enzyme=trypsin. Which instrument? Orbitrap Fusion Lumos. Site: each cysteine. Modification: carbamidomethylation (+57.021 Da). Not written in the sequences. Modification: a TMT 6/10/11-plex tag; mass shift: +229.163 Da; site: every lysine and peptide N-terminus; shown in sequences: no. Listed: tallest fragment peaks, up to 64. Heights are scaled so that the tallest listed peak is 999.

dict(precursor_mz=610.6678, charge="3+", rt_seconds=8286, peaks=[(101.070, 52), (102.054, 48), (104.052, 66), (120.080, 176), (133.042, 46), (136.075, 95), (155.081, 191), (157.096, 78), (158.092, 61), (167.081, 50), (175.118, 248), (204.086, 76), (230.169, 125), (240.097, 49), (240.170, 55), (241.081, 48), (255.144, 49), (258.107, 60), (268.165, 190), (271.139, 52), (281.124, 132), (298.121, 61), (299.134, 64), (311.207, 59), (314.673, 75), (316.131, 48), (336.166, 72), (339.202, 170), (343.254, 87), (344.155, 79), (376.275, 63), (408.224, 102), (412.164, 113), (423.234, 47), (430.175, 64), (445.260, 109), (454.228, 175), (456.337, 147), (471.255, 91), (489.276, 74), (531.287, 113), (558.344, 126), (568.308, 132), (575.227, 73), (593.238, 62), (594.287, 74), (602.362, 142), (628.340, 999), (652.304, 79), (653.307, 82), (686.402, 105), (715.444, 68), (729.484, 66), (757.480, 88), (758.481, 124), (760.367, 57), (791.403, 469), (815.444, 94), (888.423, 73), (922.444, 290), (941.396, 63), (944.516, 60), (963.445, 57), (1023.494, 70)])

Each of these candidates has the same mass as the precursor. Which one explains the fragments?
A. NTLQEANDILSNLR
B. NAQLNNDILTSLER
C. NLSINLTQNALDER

Option A: NTLQEANDILSNLR.

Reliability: 0.99
Assignments:
- y1, 175.118
- y5, 602.362
- b3, 558.344
- whole tag, 230.169
- b2, 445.260
- b4, 686.402
- b5, 815.444
- y4, 489.276
- y6, 715.444
- y1-NH3, 158.092
- y8, 944.516
- imm Q, 101.070
- imm E, 102.054